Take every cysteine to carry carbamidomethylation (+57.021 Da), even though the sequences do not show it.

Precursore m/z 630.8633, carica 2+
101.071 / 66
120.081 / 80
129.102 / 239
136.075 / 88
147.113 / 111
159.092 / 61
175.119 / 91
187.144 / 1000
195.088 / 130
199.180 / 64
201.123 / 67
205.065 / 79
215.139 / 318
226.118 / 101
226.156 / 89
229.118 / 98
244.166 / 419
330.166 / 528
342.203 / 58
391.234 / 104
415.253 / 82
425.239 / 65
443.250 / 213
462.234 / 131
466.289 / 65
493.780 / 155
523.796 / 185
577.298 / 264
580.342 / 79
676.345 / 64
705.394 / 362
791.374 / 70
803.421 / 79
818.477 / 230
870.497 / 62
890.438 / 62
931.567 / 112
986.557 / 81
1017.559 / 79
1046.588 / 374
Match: TLDLIMILNSK
P(correct): 98%
Molecular formula: C56H101N13O17S
Calculated mass: 1259.7159 Da
Mass error: -3.1 ppm
Share of listed intensity explained: 63%
Observed mass: 1259.712 Da
Identified fragments: y1 +K = 147.113 | y6 = 705.394 | y7 +I = 818.477 | y8 +L = 931.567 | y8(2+) = 466.289 | y9 +D = 1046.588 | y9(2+) = 523.796 | y10(2+) +L = 580.342 | b2 +TL = 215.139 | b3 +D = 330.166 | b4 +L = 443.250 | y1-H2O = 129.102 | b4-H2O = 425.239 | a2 = 187.144 | a4 = 415.253 | int. LD-CO = 201.123 | int. LD = 229.118 | int. LDL = 342.203

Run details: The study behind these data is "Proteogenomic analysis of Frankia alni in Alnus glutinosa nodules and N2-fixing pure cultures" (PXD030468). Conditions of this sample: organism: Frankia alni; strain: ACN14a. Digestion enzyme: trypsin. Acquired on Q Exactive HF.